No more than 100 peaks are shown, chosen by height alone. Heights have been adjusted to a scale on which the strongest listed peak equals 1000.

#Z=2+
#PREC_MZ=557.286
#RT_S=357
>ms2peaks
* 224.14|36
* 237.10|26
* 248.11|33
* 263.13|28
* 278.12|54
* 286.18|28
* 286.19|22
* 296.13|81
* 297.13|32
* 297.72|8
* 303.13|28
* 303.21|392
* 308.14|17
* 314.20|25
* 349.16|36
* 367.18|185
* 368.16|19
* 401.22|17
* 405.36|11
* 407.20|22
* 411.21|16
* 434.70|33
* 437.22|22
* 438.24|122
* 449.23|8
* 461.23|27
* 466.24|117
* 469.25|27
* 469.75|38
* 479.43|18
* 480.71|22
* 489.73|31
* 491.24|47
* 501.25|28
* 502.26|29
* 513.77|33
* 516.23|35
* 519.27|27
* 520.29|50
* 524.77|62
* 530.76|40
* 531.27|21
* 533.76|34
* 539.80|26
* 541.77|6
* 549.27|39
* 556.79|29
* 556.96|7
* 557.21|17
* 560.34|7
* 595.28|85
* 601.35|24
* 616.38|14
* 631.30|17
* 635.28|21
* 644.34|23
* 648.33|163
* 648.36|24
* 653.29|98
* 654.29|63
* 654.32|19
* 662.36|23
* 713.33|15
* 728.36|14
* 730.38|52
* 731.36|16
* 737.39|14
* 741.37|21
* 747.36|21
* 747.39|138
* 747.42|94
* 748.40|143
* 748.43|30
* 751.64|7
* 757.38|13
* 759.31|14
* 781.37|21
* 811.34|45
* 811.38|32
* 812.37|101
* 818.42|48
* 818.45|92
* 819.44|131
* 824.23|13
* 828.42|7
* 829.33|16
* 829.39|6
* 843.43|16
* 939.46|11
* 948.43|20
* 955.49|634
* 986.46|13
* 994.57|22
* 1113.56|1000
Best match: SAHAVETDKR (99%)
Elemental formula: C45H76N16O17 | Monoisotopic mass: 1112.5574 Da | Cleavages seen: 8 of 9 | Species: Caulobacter vibrioides | Residues whose order the peaks leave open: T7-D8
Fragment ions:
278.12: b3-H2O
286.19: y2-NH3
296.13: b3
297.13: b3+i
303.21: y2
349.16: b4-H2O
367.18: b4
401.22: y3-NH3
437.22: internal HAVE
438.24: a5
461.23: b9-H2O²⁺
466.24: b5
469.25: y8-H2O²⁺
502.26: y4-NH3
513.77: y9²⁺
595.28: b6
631.30: y5-NH3
648.33: y5
730.38: y6-NH3
747.39: y6
811.34: b8
818.45: y7
939.46: b9
955.49: y8
1113.56: parent

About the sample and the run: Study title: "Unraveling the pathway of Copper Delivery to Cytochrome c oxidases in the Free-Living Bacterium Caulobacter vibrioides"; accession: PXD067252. Organism of origin: Caulobacter vibrioides NA1000. The study examines how Caulobacter vibrioides delivers copper to its aa3-type and cbb3-type cytochrome c oxidases, including the roles of the FixI ATPase, the PccA chaperone, CtaG and the outer membrane receptor TccA. Label-free proteomics compared whole-cell proteomes of wild type and Cu-trafficking or oxidase mutants, and of cells grown aerobically or microaerobically in PYE medium. Conditions of this sample: strain: NA1000; material: whole cells. The digesting enzyme was trypsin. Run on timsTOF Pro.